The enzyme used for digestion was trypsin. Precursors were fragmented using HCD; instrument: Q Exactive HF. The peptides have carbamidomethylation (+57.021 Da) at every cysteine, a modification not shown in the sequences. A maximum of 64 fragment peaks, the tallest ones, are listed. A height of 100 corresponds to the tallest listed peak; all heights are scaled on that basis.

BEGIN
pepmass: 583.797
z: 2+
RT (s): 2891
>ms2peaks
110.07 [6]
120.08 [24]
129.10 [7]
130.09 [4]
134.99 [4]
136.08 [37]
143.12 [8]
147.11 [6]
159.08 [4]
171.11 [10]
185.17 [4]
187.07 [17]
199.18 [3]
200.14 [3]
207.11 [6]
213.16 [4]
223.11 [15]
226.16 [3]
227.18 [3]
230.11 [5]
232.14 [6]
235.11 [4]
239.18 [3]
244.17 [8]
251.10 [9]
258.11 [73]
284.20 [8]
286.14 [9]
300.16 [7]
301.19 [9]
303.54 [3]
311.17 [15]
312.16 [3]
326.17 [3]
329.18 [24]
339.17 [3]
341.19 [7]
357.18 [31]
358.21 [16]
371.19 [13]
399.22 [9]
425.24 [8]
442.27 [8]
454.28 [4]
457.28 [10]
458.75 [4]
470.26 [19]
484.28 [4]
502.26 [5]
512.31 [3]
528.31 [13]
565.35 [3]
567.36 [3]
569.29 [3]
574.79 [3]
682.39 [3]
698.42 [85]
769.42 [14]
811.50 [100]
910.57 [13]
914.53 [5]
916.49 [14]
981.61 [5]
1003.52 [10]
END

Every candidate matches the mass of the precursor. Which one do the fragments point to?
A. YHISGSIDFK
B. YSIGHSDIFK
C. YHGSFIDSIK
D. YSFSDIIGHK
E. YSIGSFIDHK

Answer: D

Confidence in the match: 99%
Peak assignments:
110.07: Imm-H
120.08: Imm-F
129.10: y1-H2O
130.09: y1-NH3
136.08: Imm-Y
147.11: y1
223.11: a2
251.10: b2
284.20: int(IIG)
341.19: y3
399.22: int(DIIG)
454.28: y4
458.75: y8^2+
502.26: y9^2+
567.36: y5
574.79: parent-H2O^2+
682.39: y6
769.42: y7
916.49: y8
1003.52: y9
Probably co-isolated: ADAVLLGAVGGPK, 2+, precursor 584.34. Ions: b2 187.07, y2 244.17, b3 258.11, y3 301.19, b4 357.18, y4 358.21, y5 457.28, b5 470.26, y6 528.31, y8 698.42, y9 811.50, y10 910.57, y11 981.61